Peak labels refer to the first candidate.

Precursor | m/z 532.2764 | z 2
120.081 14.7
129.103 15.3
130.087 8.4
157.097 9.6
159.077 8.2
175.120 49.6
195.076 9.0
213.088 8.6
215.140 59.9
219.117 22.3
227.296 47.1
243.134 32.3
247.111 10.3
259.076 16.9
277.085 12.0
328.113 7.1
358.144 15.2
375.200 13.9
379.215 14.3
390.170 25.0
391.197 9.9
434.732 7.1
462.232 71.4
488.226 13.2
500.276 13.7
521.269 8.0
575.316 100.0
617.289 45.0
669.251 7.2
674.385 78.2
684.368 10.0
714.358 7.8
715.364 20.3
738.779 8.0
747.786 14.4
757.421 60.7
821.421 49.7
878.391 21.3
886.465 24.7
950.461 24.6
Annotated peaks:
175.120	y1
375.200	y3
462.232	y4
575.316	y5
674.385	y6
821.421	y7
950.461	y8
243.134	b2
390.170	b3
757.421	y7-CH4SO
886.465	y8-CH4SO
215.140	a2
500.276	p-CH4SO^2+
159.077	int. SA
219.117	int. M[Oxidation]V-CO
247.111	int. M[Oxidation]V
259.076	int. EM[Oxidation]-H2O
277.085	int. EM[Oxidation]
Best match: IEM[Oxidation]VLSAER, 99%
Monoisotopic mass: 1062.5379 Da
Explained intensity: 68%
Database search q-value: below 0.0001
Measured neutral mass: 1062.538 Da
Residues the ladder does not order: A7-E8

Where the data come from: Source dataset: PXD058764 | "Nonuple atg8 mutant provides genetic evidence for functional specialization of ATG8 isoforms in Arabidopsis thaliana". The sample material stems from Arabidopsis thaliana. The study tests whether the nine ATG8 isoforms of Arabidopsis thaliana have specialised functions, using a nonuple atg8 mutant complemented with single isoforms. Proximity labelling proteomics (TurboID fused to ATG8A or ATG8H, with TurboID alone as control) in seedlings under nitrogen starvation or control medium identifies isoform-specific interactors. The enzyme used for digestion was trypsin. The fragmentation method was HCD, and the measurements were made on Orbitrap Exploris 480.